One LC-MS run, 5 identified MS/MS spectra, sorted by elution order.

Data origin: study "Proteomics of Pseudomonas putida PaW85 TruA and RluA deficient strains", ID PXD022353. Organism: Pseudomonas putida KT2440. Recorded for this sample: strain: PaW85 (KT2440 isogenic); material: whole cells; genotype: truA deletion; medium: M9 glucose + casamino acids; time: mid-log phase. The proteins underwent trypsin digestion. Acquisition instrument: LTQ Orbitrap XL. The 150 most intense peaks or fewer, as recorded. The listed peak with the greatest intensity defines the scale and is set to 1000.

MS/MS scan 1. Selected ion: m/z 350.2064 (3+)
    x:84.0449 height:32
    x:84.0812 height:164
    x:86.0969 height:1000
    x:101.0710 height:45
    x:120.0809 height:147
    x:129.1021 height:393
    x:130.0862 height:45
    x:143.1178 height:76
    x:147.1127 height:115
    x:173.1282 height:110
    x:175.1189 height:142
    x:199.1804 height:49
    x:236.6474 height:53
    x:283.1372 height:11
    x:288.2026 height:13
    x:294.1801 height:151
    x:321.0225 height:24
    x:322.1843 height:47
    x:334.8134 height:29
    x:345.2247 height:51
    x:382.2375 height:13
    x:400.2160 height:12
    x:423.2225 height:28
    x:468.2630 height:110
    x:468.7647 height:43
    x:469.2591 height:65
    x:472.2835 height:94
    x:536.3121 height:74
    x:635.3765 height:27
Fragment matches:
L/I immonium	86.10
y1-H2O	129.10
K-NH3 immonium	84.08
y2	294.18
F immonium	120.08
y1	147.11
y8^2	468.26
a2	143.12
y4	536.31
y1-NH3	130.09
y8^2 isotope	468.76
E-H2O immonium	84.04
y3	423.22
y5	635.38
y6^2	382.24
internal GDKV	400.22
Call: LGDKVIEFK
Posterior probability: 99%
Calculated mass: 1047.5964 Da
Intensity explained: 77%
Cleavages seen: 7 of 8
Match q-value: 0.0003

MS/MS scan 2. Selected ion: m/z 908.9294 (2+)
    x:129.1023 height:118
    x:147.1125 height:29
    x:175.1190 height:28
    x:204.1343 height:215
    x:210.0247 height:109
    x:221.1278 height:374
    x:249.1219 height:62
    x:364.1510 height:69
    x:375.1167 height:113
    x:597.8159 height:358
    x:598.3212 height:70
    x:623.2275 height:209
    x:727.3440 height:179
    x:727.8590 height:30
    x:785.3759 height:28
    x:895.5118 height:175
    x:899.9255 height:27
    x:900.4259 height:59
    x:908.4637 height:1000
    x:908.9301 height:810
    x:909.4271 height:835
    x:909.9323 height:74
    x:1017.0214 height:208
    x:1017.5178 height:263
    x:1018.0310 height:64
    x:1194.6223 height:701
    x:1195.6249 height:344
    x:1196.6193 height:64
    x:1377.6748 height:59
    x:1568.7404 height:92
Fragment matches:
prec^2 isotope	909.43
prec^2	908.93
y10	1194.62
a2	221.13
y10^2	597.82
y10 isotope	1195.62
y2	204.13
b6	623.23
y13^2	727.34
y7	895.51
y1-H2O	129.10
internal DGSD	375.12
y14	1568.74
prec^2 2nd isotope	909.93
y10^2 isotope	598.32
b3	364.15
y10 2nd isotope	1196.62
b2	249.12
prec-NH3^2	900.43
y1	147.11
prec-H2O^2	899.93
Call: TFDGSDPSDFRQFLGK
Posterior probability: 90%
Calculated mass: 1815.8428 Da
Intensity explained: 74%
Cleavages seen: 6 of 15
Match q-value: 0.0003

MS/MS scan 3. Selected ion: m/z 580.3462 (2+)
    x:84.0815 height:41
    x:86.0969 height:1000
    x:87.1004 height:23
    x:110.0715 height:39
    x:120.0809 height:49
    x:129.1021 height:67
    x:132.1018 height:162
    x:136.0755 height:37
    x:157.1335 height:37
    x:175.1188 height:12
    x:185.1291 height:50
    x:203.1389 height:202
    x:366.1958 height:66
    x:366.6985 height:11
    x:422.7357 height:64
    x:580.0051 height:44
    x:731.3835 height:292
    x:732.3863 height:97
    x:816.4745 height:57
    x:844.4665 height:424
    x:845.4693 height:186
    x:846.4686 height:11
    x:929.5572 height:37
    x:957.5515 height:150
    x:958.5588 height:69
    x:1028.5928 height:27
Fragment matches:
L/I immonium	86.10
b7	844.47
b6	731.38
y2	203.14
b7 isotope	845.47
y1	132.10
b8	957.55
b6 isotope	732.39
b8 isotope	958.56
b6^2	366.20
b7^2	422.74
a7	816.47
y2-H2O	185.13
F immonium	120.08
a8	929.56
b9	1028.59
L/I immonium isotope	87.10
b7 2nd isotope	846.47
b6^2 isotope	366.70
Call: VRFEAQLLAL
Posterior probability: 90%
Calculated mass: 1158.6761 Da
Intensity explained: 91%
Cleavages seen: 4 of 9
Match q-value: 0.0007

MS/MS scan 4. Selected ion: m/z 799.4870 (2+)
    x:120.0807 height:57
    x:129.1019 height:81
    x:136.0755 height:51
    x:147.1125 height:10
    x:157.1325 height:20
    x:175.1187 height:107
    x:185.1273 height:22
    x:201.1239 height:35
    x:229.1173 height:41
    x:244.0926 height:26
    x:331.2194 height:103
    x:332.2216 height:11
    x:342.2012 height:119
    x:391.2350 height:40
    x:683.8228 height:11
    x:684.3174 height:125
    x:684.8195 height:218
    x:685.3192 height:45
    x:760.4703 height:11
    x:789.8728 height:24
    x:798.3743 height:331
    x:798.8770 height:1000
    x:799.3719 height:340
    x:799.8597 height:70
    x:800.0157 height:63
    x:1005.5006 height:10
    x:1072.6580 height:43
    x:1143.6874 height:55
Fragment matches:
b3	342.20
y1-H2O	129.10
F immonium	120.08
y10	1143.69
y9	1072.66
b2	229.12
y3	391.24
a2	201.12
y6	760.47
y1	147.11
Call: LDLLAAQLLQKPFK
Posterior probability: 99%
Calculated mass: 1596.9603 Da
Intensity explained: 16%
Cleavages seen: 7 of 13
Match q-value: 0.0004

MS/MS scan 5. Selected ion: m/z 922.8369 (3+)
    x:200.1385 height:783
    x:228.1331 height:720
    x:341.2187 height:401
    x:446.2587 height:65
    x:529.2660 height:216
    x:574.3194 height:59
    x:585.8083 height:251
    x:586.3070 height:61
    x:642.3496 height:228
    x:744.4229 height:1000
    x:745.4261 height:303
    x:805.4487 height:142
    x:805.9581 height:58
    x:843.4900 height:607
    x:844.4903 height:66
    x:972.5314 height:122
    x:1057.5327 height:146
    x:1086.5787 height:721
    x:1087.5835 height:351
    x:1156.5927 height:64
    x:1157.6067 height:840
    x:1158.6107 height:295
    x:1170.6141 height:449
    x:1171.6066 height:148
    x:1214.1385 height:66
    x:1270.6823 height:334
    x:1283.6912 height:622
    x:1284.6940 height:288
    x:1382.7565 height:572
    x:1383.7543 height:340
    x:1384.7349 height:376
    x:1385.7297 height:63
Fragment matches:
y7	744.42
y11	1157.61
a2	200.14
y10	1086.58
b2	228.13
b11	1283.69
y8	843.49
b12	1382.76
b10	1170.61
b3	341.22
y13	1384.73
y10 isotope	1087.58
prec^2	1383.75
y12	1270.68
y7 isotope	745.43
y11 isotope	1158.61
b11 isotope	1284.69
b10^2	585.81
b11^2	642.35
b9^2	529.27
b9	1057.53
b14^2	805.45
y9	972.53
y8 isotope	844.49
y4	446.26
y13 isotope	1385.73
b10^2 isotope	586.31
y5	574.32
Call: NLITEQSRDLLVNLANEVGLQDAIK
Posterior probability: 99%
Calculated mass: 2765.4923 Da
Intensity explained: 97%
Cleavages seen: 14 of 24
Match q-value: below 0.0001